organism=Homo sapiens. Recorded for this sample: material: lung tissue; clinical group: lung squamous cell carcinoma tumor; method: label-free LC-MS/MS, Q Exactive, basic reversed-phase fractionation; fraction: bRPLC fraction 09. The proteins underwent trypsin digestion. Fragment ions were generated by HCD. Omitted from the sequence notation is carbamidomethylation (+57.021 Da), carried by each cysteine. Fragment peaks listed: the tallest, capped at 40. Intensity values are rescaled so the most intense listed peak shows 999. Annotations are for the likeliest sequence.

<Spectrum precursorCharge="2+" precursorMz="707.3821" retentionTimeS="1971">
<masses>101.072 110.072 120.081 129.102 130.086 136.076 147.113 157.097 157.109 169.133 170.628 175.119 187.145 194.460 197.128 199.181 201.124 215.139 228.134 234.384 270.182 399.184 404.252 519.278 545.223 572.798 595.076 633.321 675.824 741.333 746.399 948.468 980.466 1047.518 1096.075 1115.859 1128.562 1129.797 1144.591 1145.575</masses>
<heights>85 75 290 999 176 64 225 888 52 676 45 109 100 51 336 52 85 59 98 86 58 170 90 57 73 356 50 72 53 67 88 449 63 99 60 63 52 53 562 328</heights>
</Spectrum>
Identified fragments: y1 +K (147.113) | y3 +KE (404.252) | y4 +D (519.278) | y5 +N (633.321) | y6 +I (746.399) | y8 +SD (948.468) | y10 +PV (1144.591) | y10++ (572.798) | b1 +(+43.01)-L (157.097) | b2 +I (270.182) | y1-NH3 (130.086) | a1 (129.102) | internal PV-CO (169.133) | internal PV (197.128) | internal IN (228.134)
First choice: (+43.01)-LIPVSDINDKEK
Estimated confidence: confident, 99%
Elemental formula: C61H104N16O22
Precursor mass error: -1.0 ppm
Matched intensity: 69%
Source protein: Amidophosphoribosyltransferase (PPAT, Q06203)
Location: 211-222
Protein's organism: Homo sapiens
Neutral mass: 1412.750 Da
Order not fixed by the main ion series: P3-V4, S5-D6, K10-E11